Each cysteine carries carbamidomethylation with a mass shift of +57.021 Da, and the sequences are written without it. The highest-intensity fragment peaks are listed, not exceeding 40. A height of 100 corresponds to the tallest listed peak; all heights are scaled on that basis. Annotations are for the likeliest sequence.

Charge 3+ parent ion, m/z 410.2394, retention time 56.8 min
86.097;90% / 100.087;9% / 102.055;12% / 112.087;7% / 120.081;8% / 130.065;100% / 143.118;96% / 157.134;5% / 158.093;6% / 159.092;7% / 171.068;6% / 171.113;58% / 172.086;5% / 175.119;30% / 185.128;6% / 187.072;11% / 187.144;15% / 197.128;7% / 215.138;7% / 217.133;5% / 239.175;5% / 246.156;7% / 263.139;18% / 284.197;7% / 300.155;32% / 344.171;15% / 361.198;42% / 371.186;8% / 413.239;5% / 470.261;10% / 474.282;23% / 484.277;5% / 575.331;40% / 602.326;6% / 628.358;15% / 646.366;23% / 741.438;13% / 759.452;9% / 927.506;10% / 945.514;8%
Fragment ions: 175.12 = y1 +R | 361.20 = y2 +W | 474.28 = y3 +I | 575.33 = y4 +T | 646.37 = y5 +A | 759.45 = y6 +L | 945.51 = y8 +GE | 171.11 = b2 +AV | 284.20 = b3 +L | 470.26 = b5 +GE | 158.09 = y1-NH3 | 344.17 = y2-NH3 | 628.36 = y5-H2O | 741.44 = y6-H2O | 927.51 = y8-H2O | 143.12 = a2 | 157.13 = internal-LA-CO | 185.13 = internal-LA | 187.07 = internal-GE | 187.14 = internal-TI-CO | 197.13 = internal-TI-H2O | 215.14 = internal-TI | 300.16 = internal-LGE | 413.24 = internal-LGEL | 86.10 = imm. L/I | 102.06 = imm. E | 112.09 = imm. R-NH3 | 159.09 = imm. W
Suggested sequence: AVLGELATIWR (confident)
Molecular formula: C57H93N15O15; Error: -1.0 ppm; Cleavages seen: 8 of 10; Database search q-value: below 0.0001; Taxon: Frankia alni; Precursor neutral mass: 1227.696 Da

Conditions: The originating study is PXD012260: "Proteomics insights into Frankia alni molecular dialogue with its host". The sample originates from Frankia alni ACN14a. Protease used: trypsin. Source instrument: Q Exactive.